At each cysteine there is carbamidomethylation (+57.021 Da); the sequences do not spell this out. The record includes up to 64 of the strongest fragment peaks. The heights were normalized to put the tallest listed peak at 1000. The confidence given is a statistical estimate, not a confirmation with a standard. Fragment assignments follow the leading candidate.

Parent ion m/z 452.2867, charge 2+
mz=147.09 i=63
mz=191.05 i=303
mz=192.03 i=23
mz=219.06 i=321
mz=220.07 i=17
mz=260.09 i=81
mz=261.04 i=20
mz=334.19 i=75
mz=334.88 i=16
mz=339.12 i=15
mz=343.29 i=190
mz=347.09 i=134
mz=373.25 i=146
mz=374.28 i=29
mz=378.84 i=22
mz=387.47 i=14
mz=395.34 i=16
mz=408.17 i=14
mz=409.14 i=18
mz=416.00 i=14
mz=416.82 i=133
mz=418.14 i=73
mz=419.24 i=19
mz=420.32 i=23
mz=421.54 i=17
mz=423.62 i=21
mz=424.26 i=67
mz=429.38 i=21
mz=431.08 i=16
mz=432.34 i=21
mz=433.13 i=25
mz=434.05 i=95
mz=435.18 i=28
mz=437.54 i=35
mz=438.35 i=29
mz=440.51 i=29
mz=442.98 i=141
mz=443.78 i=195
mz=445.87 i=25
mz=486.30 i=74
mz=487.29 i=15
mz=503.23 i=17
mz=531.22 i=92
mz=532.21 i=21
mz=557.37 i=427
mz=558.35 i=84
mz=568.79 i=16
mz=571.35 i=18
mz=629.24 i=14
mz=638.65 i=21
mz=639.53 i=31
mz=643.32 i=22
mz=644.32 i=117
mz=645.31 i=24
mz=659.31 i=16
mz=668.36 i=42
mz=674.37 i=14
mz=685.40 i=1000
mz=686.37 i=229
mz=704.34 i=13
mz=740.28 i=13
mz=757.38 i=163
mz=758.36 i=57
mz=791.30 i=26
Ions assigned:
y(1) +K	147.09
y(2) +L	260.09
y(3) +L	373.25
y(4) +L	486.30
y(5) +A	557.37
y(6) +K	685.40
y(6)(2+)	343.29
b(2) +MS	219.06
b(3) +K	347.09
b(4) +A	418.14
b(5) +L	531.22
b(6) +L	644.32
b(7) +L	757.38
y(6)-NH3	668.36
a(2)	191.05
precursor-H2O(2+)	442.98
y(3) iso1	374.28
b(4) iso1	419.24
y(4) iso1	487.29
b(5) iso1	532.21
y(5) iso1	558.35
b(6) iso1	645.31
y(6) iso1	686.37
b(7) iso1	758.36
Matches:
1. MSKALLLK (prob. 60%)
2. MKSALLLK (prob. 15%)
These differ by one swap of neighbours.
Neutral mass: 902.559 Da

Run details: Sample details: run type: standard; material: synthetic tryptic peptide pool. Instrument used: Orbitrap Fusion ETD. Fragmentation used: CID. Expect fragment mass errors of up to 0.5 m/z. Material: synthetic peptides.